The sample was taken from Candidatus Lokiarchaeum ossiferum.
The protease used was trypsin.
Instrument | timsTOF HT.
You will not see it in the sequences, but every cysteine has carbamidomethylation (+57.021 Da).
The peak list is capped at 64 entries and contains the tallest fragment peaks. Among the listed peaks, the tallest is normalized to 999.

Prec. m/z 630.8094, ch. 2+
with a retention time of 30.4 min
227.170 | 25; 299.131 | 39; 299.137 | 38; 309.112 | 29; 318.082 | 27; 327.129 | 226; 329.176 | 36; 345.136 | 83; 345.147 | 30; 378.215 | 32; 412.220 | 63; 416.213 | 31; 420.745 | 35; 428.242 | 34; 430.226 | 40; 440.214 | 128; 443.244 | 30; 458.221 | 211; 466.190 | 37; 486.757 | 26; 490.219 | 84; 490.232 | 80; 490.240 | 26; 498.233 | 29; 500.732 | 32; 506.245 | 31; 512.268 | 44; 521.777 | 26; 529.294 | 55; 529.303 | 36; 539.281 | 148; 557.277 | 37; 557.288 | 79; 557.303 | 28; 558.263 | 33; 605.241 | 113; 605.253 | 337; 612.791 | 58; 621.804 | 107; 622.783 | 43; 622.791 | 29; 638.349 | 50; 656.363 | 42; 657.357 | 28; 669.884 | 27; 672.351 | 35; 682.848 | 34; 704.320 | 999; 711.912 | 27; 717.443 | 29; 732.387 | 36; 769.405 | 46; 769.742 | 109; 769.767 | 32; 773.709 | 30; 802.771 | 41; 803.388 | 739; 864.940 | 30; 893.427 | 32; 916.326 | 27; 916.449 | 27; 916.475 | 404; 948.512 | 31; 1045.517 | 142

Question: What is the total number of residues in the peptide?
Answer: Residues: 12.

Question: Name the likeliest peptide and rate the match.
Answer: GGTELVVDEADR
Posterior probability: 0.99

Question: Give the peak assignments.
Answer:
b4-H2O: 327.129
b4: 345.136
a5: 430.226
b5-H2O: 440.214
b5: 458.221
y4: 490.232
a6: 529.294
b6-H2O: 539.281
b6: 557.288
y5: 605.253
precursor-H2O++: 621.804
b7-H2O: 638.349
b7: 656.363
y6: 704.320
y7: 803.388
y8: 916.475
y9: 1045.517

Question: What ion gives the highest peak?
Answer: It is y6 at m/z 704.320: the last 6 residues (VDEADR), charge 1+.

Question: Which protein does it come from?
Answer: Thermosome subunit alpha (NEF87_003649, A0ABY6HV21), residues 378 to 389.